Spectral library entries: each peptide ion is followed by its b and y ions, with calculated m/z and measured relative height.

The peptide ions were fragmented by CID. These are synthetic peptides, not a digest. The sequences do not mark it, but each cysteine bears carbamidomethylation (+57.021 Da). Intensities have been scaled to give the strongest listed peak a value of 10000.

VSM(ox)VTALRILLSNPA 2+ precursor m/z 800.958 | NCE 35
301.151(962)[y3] 334.143(89)[b3] 388.183(1628)[y4] 433.212(151)[b4] 437.744(104)[b8^2] 442.272(219)[y8^2] 494.286(94)[b9^2] 501.267(4531)[y5] 534.259(243)[b5] 534.332(243)[y10^2]
550.828(322)[b10^2] 605.296(345)[b6] 607.370(1257)[b11^2] 614.351(897)[y6] 650.886(366)[b12^2] 707.908(1379)[y13^2] 718.380(434)[b7] 727.435(757)[y7] 756.434(4495)[b14^2] 874.482(1064)[b8]
883.536(477)[y8] 987.566(1349)[b9] 996.620(392)[y9] 1067.657(371)[y10] 1100.650(10000)[b10] 1168.705(171)[y11] 1213.734(7490)[b11] 1267.773(87)[y12] 1300.766(3130)[b12] 1414.809(4116)[y13]

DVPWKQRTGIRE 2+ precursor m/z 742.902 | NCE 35
215.103(10)[b2] 304.162(23)[y2] 312.155(13)[b3] 366.212(14)[y6^2] 377.698(5)[b6^2] 417.246(15)[y3] 430.241(7)[y7^2] 455.748(14)[b7^2] 474.267(50)[y4] 494.288(45)[y8^2]
498.235(38)[b4] 506.272(15)[b8^2] 534.783(26)[b9^2] 575.315(156)[y5] 587.328(66)[y9^2] 591.325(94)[b10^2] 626.330(41)[b5] 635.854(920)[y10^2] 669.375(629)[b11^2] 685.389(10000)[y11^2]
731.416(52)[y6] 754.388(33)[b6] 859.474(36)[y7] 910.489(69)[b7] 987.569(22)[y8] 1011.537(23)[b8] 1068.558(15)[b9] 1173.649(16)[y9] 1181.643(30)[b10] 1270.702(16)[y10]
1337.744(8)[b11] 1369.770(1)[y11]

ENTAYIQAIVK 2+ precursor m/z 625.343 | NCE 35
244.093(365)[b2] 246.181(1066)[y2] 279.684(7)[y5^2] 336.226(71)[y6^2] 345.140(303)[b3] 359.265(475)[y3] 416.178(474)[b4] 417.758(74)[y7^2] 430.302(1764)[y4] 453.276(36)[y8^2]
503.800(587)[y9^2] 558.361(5264)[y5] 560.822(137)[y10^2] 579.241(594)[b5] 671.445(10000)[y6] 692.325(321)[b6] 820.384(239)[b7] 834.508(8975)[y7] 891.421(151)[b8] 905.545(1934)[y8]
1004.505(499)[b9] 1006.593(1411)[y9] 1103.573(482)[b10] 1120.636(6)[y10]

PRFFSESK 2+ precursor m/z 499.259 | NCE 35
147.113(276)[y1] 234.145(4038)[y2] 254.161(381)[b2] 299.148(62)[y5^2] 318.169(105)[b5^2] 363.187(139)[y3] 372.682(4)[y6^2] 382.690(81)[b6^2] 401.230(141)[b3] 426.206(251)[b7^2]
450.219(410)[y4] 450.732(410)[y7^2] 548.298(545)[b4] 597.288(163)[y5] 635.330(483)[b5] 744.356(657)[y6] 764.373(10000)[b6] 851.405(1572)[b7]

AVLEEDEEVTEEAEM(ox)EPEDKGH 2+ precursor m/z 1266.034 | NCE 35
413.239(171)[b4] 456.220(862)[y4] 542.282(489)[b5] 585.263(210)[y5] 644.262(76)[y11^2] 657.309(903)[b6] 682.315(7539)[y6] 708.783(53)[y12^2] 759.307(114)[y13^2] 786.352(961)[b7]
808.841(184)[y14^2] 811.358(1216)[y7] 873.362(340)[y15^2] 915.394(3228)[b8] 937.883(1475)[y16^2] 958.393(3452)[y8] 995.397(826)[y17^2] 1014.463(3269)[b9] 1059.918(1284)[y18^2] 1087.436(2993)[y9]
1115.510(1930)[b10] 1124.440(1462)[y19^2] 1158.473(6064)[y10] 1180.982(2676)[y20^2] 1188.500(125)[b21^2] 1230.516(220)[y21^2] 1244.553(917)[b11] 1287.516(3088)[y11] 1373.595(1678)[b12] 1416.558(3157)[y12]
1444.633(1219)[b13] 1517.606(10000)[y13] 1573.675(1180)[b14] 1616.674(3501)[y14] 1720.711(634)[b15] 1745.717(1754)[y15] 1849.753(1682)[b16] 1874.760(1445)[y16] 1946.806(72)[b17] 1989.787(656)[y17]

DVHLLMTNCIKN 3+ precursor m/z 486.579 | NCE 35
133.061(11)[y1] 215.103(367)[b2] 233.126(68)[b4^2] 261.156(1746)[y2] 267.639(580)[y4^2] 289.668(172)[b5^2] 324.660(1215)[y5^2] 352.162(264)[b3] 355.189(1144)[b6^2] 374.240(2830)[y3]
375.184(2986)[y6^2] 405.713(2185)[b7^2] 440.704(1385)[y7^2] 462.734(2046)[b8^2] 465.246(933)[b4] 497.246(328)[y8^2] 534.270(3828)[y4] 542.749(3528)[b9^2] 553.788(627)[y9^2] 578.330(1981)[b5]
599.291(2581)[b10^2] 622.318(613)[y10^2] 648.313(1992)[y5] 663.339(10000)[b11^2] 671.852(315)[y11^2] 709.370(1959)[b6] 749.361(927)[y6] 810.418(611)[b7] 880.402(83)[y7] 924.461(217)[b8]
993.486(111)[y8] 1084.491(231)[b9] 1106.570(82)[y9] 1197.575(1693)[b10]

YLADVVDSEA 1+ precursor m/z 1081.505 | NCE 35
306.130(47)[y3] 348.192(198)[b3] 421.157(132)[y4] 463.219(714)[b4] 520.225(640)[y5] 562.287(1749)[b5] 619.293(77)[y6] 661.356(3586)[b6] 734.320(459)[y7] 776.383(3164)[b7]
805.357(268)[y8] 863.415(2224)[b8] 918.441(67)[y9] 992.457(10000)[b9]

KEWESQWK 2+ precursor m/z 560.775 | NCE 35
258.145(548)[b2] 287.137(8)[b4^2] 333.192(1290)[y2] 339.166(8)[y5^2] 394.682(4)[b6^2] 432.206(112)[y6^2] 444.224(627)[b3] 461.251(253)[y3] 487.722(115)[b7^2] 548.283(3123)[y4]
573.267(561)[b4] 660.299(416)[b5] 677.325(2175)[y5] 788.357(1221)[b6] 863.405(10000)[y6] 974.437(2859)[b7] 992.447(9331)[y7]

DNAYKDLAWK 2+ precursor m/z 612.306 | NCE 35
230.077(2305)[b2] 301.114(2035)[b3] 333.192(2040)[y2] 354.153(5)[b6^2] 380.721(90)[y6^2] 404.229(982)[y3] 446.214(77)[b8^2] 462.253(518)[y7^2] 464.178(615)[b4] 497.771(3140)[y8^2]
517.313(5068)[y4] 539.254(103)[b9^2] 554.793(10000)[y9^2] 592.273(600)[b5] 632.340(2827)[y5] 707.299(3494)[b6] 760.435(3420)[y6] 820.384(581)[b7] 891.421(2242)[b8] 923.499(3879)[y7]
994.536(1473)[y8] 1077.500(1851)[b9] 1108.579(7)[y9]

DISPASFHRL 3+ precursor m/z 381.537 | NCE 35
132.102(74)[y1] 144.605(1)[y2^2] 213.135(16)[y3^2] 229.118(1084)[b2] 286.669(10)[y4^2] 288.203(28)[y2] 316.150(303)[b3] 330.185(34)[y5^2] 365.703(102)[y6^2] 413.203(25)[b4]
414.230(1115)[y7^2] 425.262(29)[y3] 457.746(10000)[y8^2] 506.254(77)[b9^2] 514.288(93)[y9^2] 571.272(17)[b6] 572.330(22)[y4] 659.362(23)[y5] 718.341(1)[b7] 730.399(6)[y6]
827.452(4)[y7] 855.400(1)[b8]

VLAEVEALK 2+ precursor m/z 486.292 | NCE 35
147.113(39)[y1] 213.160(2426)[b2] 260.197(47)[y2] 284.197(360)[b3] 331.234(141)[y3] 380.216(177)[y7^2] 413.239(361)[b4] 436.758(290)[y8^2] 460.277(370)[y4] 512.308(165)[b5]
559.345(662)[y5] 641.350(130)[b6] 688.388(1035)[y6] 712.388(102)[b7] 759.425(10000)[y7] 825.472(266)[b8] 872.509(448)[y8]

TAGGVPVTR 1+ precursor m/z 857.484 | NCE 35
276.167(635)[y2] 287.135(650)[b4] 375.235(147)[y3] 386.203(2484)[b5] 472.288(10000)[y4] 483.256(765)[b6] 571.356(1189)[y5] 582.325(1000)[b7] 628.378(1377)[y6] 683.372(658)[b8]
685.399(3794)[y7] 756.436(2512)[y8]

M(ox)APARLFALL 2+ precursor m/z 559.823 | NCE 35
219.080(603)[b2] 245.186(776)[y2] 316.133(288)[b3] 316.223(288)[y3] 328.681(16)[b6^2] 366.742(5)[y6^2] 387.170(70)[b4] 402.215(116)[b7^2] 402.261(116)[y7^2] 437.734(2329)[b8^2]
450.787(714)[y8^2] 463.292(242)[y4] 486.305(36)[y9^2] 494.276(10000)[b9^2] 543.271(133)[b5] 576.376(39)[y5] 656.355(384)[b6] 732.477(62)[y6] 803.423(875)[b7] 803.514(875)[y7]
874.460(2418)[b8] 900.567(1711)[y8] 971.604(7)[y9] 987.544(555)[b9]